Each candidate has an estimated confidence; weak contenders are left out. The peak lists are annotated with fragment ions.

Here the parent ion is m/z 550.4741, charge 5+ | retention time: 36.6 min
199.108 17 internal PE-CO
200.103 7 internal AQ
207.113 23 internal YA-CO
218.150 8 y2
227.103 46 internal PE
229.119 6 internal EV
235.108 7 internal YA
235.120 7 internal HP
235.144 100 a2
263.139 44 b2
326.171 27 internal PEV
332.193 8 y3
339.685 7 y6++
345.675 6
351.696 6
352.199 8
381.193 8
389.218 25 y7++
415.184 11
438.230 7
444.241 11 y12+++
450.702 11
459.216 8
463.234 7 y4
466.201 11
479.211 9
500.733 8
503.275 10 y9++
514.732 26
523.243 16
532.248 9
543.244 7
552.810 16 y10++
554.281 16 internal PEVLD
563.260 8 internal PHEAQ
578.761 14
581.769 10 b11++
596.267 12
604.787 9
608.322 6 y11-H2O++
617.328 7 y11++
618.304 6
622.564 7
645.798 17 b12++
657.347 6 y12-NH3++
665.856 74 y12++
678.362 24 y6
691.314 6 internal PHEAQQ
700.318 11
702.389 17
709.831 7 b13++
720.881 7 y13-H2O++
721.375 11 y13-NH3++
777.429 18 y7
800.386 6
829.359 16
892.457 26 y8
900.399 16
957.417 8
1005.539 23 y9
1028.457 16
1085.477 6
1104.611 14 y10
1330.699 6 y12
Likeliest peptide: VYAGAEHPHEAQQPEVLDVKSMNAK
Assignment confidence: very high, 99%
Elemental formula: C119H186N34O39S; Calculated monoisotopic mass: 2747.3337 Da; Precursor error: +0.1 ppm; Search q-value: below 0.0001; From protein: Large ribosomal subunit protein uL13 (rplM, A1B6A9); Location: 125-149; Taxon: Paracoccus denitrificans; Neutral mass: 2747.334 Da; Order taken from the database: V1-Y2, A3-A11, K20-S21, A24-K25

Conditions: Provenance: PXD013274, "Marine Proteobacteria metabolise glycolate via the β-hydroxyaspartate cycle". Taxonomy: Paracoccus denitrificans PD1222. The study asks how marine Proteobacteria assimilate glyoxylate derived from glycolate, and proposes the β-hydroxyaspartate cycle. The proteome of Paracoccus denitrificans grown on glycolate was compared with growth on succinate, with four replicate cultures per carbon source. Sample details: strain: PD1222; material: cells; time: mid-exponential phase; extract: SDS lysate, tryptic peptides (SP3). Proteolytic enzyme: trypsin. Note that the instrument was Q Exactive.